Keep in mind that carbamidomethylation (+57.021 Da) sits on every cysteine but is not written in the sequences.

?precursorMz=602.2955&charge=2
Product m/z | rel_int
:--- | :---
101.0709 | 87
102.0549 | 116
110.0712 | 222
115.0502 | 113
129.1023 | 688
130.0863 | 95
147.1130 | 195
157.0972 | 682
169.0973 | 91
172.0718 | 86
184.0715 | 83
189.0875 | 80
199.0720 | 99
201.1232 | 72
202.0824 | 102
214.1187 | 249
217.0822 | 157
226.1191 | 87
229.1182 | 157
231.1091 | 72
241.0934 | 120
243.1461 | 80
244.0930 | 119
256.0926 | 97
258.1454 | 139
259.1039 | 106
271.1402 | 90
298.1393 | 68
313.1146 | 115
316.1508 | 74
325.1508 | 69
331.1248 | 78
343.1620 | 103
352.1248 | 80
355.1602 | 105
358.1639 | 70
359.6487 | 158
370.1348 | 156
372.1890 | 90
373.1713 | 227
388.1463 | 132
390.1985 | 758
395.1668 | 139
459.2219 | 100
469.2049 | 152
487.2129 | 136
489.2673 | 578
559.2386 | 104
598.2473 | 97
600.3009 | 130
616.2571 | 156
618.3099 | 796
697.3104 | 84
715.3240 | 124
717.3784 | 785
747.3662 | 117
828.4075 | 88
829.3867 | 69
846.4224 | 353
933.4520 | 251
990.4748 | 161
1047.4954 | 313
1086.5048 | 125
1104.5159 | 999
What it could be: {"VGGGSEVEVNEK": "high, 99%"}
Mods: none
Intensity explained: 83%
Backbone bonds with an ion: 10 of 11
Neutral mass: 1202.576 Da
Order not fixed by the main ion series: N10-E11
What each peak is:
mz,ion
147.1130,y1 +K
390.1985,y3 +NE
489.2673,y4 +V
618.3099,y5 +E
717.3784,y6 +V
846.4224,y7 +E
933.4520,y8 +S
990.4748,y9 +G
1047.4954,y10 +G
1104.5159,y11 +G
157.0972,b2 +VG
214.1187,b3 +G
271.1402,b4 +G
487.2129,b6 +SE
715.3240,b8 +VE
130.0863,y1-NH3
258.1454,y2-H2O
372.1890,y3-H2O
373.1713,y3-NH3
600.3009,y5-H2O
828.4075,y7-H2O
829.3867,y7-NH3
1086.5048,y11-H2O
469.2049,b6-H2O
697.3104,b8-H2O
129.1023,a2
243.1461,a4
459.2219,a6
115.0502,int(GG)
172.0718,int(GGG)
184.0715,int(GGS-H2O)
189.0875,int(SE-CO)
199.0720,int(SE-H2O)
201.1232,int(EV-CO)
202.0824,int(GGS)
217.0822,int(SE)
229.1182,int(EV)
244.0930,int(NE)
259.1039,int(GGGS)
298.1393,int(SEV-H2O)
316.1508,int(SEV)
325.1508,int(EVN-H2O)
331.1248,int(GGSE)
343.1620,int(EVN)
358.1639,int(EVE)
102.0549,imm(E)

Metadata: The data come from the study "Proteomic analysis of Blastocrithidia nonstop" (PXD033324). Experimental condition: organism: Blastocrithidia nonstop; strain: p57; material: cells; extract: tryptic peptides (FASP). The digesting enzyme was trypsin. The instrument was LTQ Orbitrap Elite, and the fragmentation method was HCD.